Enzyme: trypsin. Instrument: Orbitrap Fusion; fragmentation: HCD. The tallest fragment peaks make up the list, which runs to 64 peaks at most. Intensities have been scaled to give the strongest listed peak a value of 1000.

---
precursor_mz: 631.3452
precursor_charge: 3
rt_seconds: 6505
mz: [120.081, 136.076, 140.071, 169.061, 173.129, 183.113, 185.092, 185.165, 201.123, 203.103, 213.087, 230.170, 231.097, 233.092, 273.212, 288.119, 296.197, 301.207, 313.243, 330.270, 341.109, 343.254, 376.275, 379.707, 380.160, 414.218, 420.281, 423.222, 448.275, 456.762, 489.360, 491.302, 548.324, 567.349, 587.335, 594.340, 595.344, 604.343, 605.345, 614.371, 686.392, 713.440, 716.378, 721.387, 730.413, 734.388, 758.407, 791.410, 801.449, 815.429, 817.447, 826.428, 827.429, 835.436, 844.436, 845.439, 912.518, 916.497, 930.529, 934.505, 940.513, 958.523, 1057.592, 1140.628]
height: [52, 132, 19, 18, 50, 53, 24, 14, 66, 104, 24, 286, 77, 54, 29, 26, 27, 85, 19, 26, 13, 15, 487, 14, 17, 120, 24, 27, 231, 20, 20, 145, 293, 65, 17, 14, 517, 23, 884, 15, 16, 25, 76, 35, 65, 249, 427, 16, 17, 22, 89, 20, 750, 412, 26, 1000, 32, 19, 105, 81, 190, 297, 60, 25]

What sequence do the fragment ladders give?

For precursor m/z 631.3452 and charge 3+: neutral mass 1891.014 Da.

With water plus a proton (19.018) as the starting point, the y ladder from the C-terminus reads:
y1 376.275: +357.257 = K(+229.16)
y2 491.302: +115.027 = D
y3 548.324: +57.022 = G
y4 605.345: +57.021 = G
y5 734.388: +129.043 = E
y6 835.436: +101.048 = T
y7 934.505: +99.069 = V
Remainder from the last y ion to MH+: 957.52 = a gap (residues unknown)

In the b series, reading runs from the N-terminus and begins at a proton (1.007):
b1 301.207: +300.200 = A with the terminal +229.16
b2 448.275: +147.068 = F
b3 595.344: +147.069 = F
b4 758.407: +163.063 = Y
b5 845.439: +87.032 = S
b6 958.523: +113.084 = L/I
b7 1057.592: +99.069 = V

Record: peptide (tmt)-AFFYSIVTEGGDK(tmt), matched; mass 1891.013 Da, calculated. The masses do not tell L from I, so that choice is not read from the ladders.

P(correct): 99%
Assigned peaks:
120.081: F immonium
136.076: Y immonium
173.129: int(SI-CO)
183.113: int(SI-H2O)
201.123: int(SI)
203.103: int(TE-CO)
213.087: int(TE-H2O)
230.170: whole tag
231.097: int(TE)
273.212: a(1)
288.119: int(TEG)
301.207: b(1)
376.275: y(1)
420.281: a(2)
448.275: b(2)
491.302: y(2)
548.324: y(3)
567.349: a(3)
587.335: y(4)-H2O
595.344: b(3)
605.345: y(4)
716.378: y(5)-H2O
730.413: a(4)
734.388: y(5)
758.407: b(4)
817.447: a(5)
827.429: b(5)-H2O
835.436: y(6)
845.439: b(5)
916.497: y(7)-H2O
930.529: a(6)
934.505: y(7)
940.513: b(6)-H2O
958.523: b(6)
1057.592: b(7)
1140.628: b(8)-H2O